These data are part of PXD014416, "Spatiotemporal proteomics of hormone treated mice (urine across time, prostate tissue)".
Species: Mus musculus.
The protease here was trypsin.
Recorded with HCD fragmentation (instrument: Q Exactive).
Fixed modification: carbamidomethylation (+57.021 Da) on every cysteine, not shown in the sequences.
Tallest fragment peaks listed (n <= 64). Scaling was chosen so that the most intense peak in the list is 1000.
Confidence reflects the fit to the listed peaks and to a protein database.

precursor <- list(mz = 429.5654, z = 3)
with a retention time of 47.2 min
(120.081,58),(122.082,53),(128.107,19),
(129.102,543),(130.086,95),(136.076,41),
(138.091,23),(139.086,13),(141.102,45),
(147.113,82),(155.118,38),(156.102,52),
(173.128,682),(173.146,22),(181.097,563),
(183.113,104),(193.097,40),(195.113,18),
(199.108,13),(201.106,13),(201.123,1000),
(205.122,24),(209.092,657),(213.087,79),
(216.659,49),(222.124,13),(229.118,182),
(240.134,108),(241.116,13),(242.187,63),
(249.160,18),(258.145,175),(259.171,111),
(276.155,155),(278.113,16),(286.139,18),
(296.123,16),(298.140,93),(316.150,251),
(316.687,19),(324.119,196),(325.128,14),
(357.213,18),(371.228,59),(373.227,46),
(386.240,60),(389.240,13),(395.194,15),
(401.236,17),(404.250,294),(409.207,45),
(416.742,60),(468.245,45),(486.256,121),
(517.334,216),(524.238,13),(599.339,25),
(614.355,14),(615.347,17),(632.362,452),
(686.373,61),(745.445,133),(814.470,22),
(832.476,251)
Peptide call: EPDLSLDIKEK, 99%
Modifications: none
Elemental formula: C56H95N13O21
Calculated monoisotopic mass: 1285.6765 Da
Precursor error: -1.7 ppm
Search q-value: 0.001
Peak annotations:
(120.081,58) = ?,(122.082,53) = ?,(128.107,19) = ?,
(129.102,543) = y1-H2O,(130.086,95) = y1-NH3,(136.076,41) = ?,
(138.091,23) = ?,(139.086,13) = ?,(141.102,45) = ?,
(147.113,82) = y1,(155.118,38) = ?,(156.102,52) = ?,
(173.128,682) = ?,(173.146,22) = ?,(181.097,563) = ?,
(183.113,104) = ?,(193.097,40) = ?,(195.113,18) = ?,
(199.108,13) = a2,(201.106,13) = ?,(201.123,1000) = ?,
(205.122,24) = ?,(209.092,657) = b2-H2O,(213.087,79) = ?,
(216.659,49) = ?,(222.124,13) = ?,(229.118,182) = ?,
(240.134,108) = ?,(241.116,13) = ?,(242.187,63) = ?,
(249.160,18) = ?,(258.145,175) = y2-H2O,(259.171,111) = y4²⁺,
(276.155,155) = y2,(278.113,16) = ?,(286.139,18) = ?,
(296.123,16) = ?,(298.140,93) = int(DLS-H2O),(316.150,251) = int(DLS),
(316.687,19) = y5²⁺,(324.119,196) = b3-H2O,(325.128,14) = ?,
(357.213,18) = int(DIK),(371.228,59) = int(IKE),(373.227,46) = y6²⁺,
(386.240,60) = y3-H2O,(389.240,13) = ?,(395.194,15) = ?,
(401.236,17) = ?,(404.250,294) = y3,(409.207,45) = ?,
(416.742,60) = y7²⁺,(468.245,45) = ?,(486.256,121) = int(DIKE),
(517.334,216) = y4,(524.238,13) = b5-H2O,(599.339,25) = ?,
(614.355,14) = y5-H2O,(615.347,17) = ?,(632.362,452) = y5,
(686.373,61) = ?,(745.445,133) = y6,(814.470,22) = y7-H2O,
(832.476,251) = y7